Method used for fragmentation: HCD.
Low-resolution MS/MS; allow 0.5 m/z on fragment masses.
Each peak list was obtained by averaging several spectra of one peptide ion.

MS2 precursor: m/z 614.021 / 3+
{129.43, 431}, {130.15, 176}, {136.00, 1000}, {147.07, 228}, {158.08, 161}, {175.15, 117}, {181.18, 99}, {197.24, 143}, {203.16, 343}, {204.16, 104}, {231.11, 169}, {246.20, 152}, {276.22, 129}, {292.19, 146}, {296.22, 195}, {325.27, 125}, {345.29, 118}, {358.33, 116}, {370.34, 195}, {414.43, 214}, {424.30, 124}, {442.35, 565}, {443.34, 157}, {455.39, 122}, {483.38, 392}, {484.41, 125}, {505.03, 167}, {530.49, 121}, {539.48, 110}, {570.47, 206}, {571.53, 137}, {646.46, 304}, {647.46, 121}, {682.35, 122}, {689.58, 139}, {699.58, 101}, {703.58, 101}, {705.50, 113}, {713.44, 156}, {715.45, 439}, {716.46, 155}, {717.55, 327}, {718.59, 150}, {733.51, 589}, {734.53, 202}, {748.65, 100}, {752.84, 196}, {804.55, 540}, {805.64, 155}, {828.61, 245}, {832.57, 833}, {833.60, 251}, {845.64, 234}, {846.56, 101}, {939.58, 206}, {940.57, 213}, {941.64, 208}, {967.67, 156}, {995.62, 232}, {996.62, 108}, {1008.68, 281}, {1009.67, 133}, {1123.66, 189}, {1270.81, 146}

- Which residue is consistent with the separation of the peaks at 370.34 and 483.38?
  Subtraction gives 113.04, which matches the residue mass of leucine or isoleucine (L/I) (113.08).

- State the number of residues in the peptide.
  The peptide has 15 residues.

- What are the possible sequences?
  RNVIYSVYQFKPVVK 99%

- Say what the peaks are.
  832.57 (b7), 733.51 (b6), 442.35 (y4), 715.45 (b6-H2O), 483.38 (b4), 717.55 (y6), 646.46 (b5), 1008.68 (y8), 833.60 (b7 iso1), 828.61 (y7-NH3), 845.64 (y7), 995.62 (b8), 147.07 (y1), 570.47 (y5), 734.53 (b6 iso1), 370.34 (b3), 1123.66 (b9), 130.15 (y1-NH3), 505.03 (y8++), 443.34 (y4 iso1), 246.20 (y2), 718.59 (y6 iso1), 1270.81 (b10), 1009.67 (y8 iso1), 484.41 (b4 iso1), 455.39 (a4), 647.46 (b5 iso1), 345.29 (y3), 705.50 (a6), 996.62 (b8 iso1), 699.58 (y6-H2O), 846.56 (y7 iso1), 748.65 (b12++)

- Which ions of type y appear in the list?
  y1, y2, y3, y4, y5, y6, y7 and y8.

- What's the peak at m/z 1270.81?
  At m/z 1270.81: b10, corresponding to the first 10 residues (RNVIYSVYQF), charge 1+.

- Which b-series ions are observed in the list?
  b3, b4, b5, b6, b7, b8, b9, b10 and b12.